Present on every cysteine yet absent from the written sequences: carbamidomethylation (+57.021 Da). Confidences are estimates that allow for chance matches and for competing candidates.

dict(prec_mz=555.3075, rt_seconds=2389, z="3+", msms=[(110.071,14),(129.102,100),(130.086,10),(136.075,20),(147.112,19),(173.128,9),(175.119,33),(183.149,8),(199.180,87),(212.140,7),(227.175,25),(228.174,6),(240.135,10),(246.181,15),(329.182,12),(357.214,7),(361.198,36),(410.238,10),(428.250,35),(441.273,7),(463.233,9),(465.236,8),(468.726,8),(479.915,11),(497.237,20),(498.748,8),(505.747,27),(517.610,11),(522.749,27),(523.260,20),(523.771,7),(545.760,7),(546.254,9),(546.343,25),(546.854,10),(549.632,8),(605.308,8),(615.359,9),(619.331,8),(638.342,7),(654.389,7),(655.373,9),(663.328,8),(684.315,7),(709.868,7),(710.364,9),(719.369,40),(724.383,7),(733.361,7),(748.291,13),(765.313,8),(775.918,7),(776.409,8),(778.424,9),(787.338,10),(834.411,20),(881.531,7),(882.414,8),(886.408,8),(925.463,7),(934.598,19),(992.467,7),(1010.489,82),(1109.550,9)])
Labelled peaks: 147.11 [y1 +K]; 246.18 [y2 +V]; 605.31 [y5 +TEE]; 1010.49 [y9]; 505.75 [y9++]; 1109.55 [y10 +V]; 619.33 [y11++ +K]; 719.37 [y13++ +AE]; 479.92 [y13+++]; 775.92 [y14++ +I]; 517.61 [y14+++]; 227.18 [b2 +LI]; 709.87 [b13++]; 129.10 [y1-H2O]; 130.09 [y1-NH3]; 357.21 [y3-H2O]; 497.24 [y9-NH3++]; 710.36 [y13-H2O++]; 199.18 [a2]; 549.63 [precursor-NH3+++]; 329.18 [internal AEK]; 428.25 [internal AEKV]; 110.07 [immonium H]
Ranked matches:
  LIAEKVPGNHTEEVK (highly likely, 90%)
  IIAEKVPGNHTEEVK (less likely, 10%)
Mods: none; Formula: C73H122N20O24; Mass error: +4.0 ppm; Share of listed intensity explained: 55%; Cleavages seen: 8 of 14; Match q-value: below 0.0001; Observed mass: 1662.901 Da; Order not shown by the fragments: A3-E4, P7-H10, T11-E13

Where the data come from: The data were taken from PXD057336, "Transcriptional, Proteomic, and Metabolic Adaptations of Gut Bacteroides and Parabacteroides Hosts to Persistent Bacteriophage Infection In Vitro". Digestion: trypsin. Fragmentation was carried out by HCD, with Orbitrap Exploris 480 as the instrument.